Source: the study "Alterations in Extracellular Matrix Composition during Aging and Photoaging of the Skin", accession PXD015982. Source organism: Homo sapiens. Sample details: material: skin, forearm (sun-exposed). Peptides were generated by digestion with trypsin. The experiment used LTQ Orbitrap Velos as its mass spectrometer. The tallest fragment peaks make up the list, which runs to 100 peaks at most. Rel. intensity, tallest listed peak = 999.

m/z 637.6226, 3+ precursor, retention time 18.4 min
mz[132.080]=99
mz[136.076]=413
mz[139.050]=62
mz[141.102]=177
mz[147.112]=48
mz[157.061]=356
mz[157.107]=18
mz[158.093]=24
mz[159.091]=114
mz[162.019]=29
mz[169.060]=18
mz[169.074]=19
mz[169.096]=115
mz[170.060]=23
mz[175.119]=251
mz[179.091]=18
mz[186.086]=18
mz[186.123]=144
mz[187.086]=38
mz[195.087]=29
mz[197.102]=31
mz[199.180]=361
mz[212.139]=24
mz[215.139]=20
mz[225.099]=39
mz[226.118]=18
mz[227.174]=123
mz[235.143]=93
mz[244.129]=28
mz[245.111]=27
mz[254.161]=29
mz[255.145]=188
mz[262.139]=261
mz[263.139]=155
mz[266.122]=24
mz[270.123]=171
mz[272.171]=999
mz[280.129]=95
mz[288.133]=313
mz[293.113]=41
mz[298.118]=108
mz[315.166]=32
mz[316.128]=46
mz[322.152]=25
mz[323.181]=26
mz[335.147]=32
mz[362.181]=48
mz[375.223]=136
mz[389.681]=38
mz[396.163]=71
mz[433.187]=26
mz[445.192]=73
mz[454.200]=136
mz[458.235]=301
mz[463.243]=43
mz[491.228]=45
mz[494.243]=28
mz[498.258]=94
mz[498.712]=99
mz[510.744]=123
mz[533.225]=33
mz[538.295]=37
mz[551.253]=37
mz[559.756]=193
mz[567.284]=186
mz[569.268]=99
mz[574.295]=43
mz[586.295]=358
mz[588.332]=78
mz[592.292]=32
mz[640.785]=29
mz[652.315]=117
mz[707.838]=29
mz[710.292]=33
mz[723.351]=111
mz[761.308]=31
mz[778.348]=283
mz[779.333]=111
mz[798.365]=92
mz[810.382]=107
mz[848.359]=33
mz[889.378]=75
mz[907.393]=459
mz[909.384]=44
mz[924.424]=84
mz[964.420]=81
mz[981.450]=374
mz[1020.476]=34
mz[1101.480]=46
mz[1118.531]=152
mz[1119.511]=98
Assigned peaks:
y1 +R: 175.119
y2 +P: 272.171
y4 +GE: 458.235
y5 +Q: 586.295
y6 +H: 723.351
y6(2+): 362.181
y7 +S: 810.382
y8 +N: 924.424
y9 +G: 981.450
y9(2+): 491.228
y10(2+) +H: 559.756
y11(2+) +K(+57.02): 652.315
y13(2+) +YE: 798.365
b2 +EW: 316.128
b8: 1101.480
y1-H2O: 157.107
y1-NH3: 158.093
y2-H2O: 254.161
y2-NH3: 255.145
y5-NH3: 569.268
y8-NH3: 907.393
y8-NH3(2+): 454.200
y9-NH3: 964.420
y12-H2O(2+): 707.838
b2-H2O: 298.118
a2: 288.133
internal QG: 186.086
internal HG: 195.087
internal SH-CO: 197.102
internal SH: 225.099
internal HQ: 266.122
internal YE: 293.113
internal EK(+57.02): 315.166
internal K(+57.02)H: 323.181
internal HGNS: 396.163
internal K(+57.02)HGN: 494.243
imm. Y: 136.076
imm. W: 159.091
Sequences that fit: {"EWYEK(+57.02)HGNSHQGEPR": "90%"}
Modifications: carbamidomethylation on K5
Calculated monoisotopic mass: 1909.8456 Da
Intensity explained: 55%
Bonds covered: 11 of 14
From protein: Keratin, type I cytoskeletal 10 (KRT10, P13645)
Position in protein: 180-194
Species: Homo sapiens
Observed mass: 1909.846 Da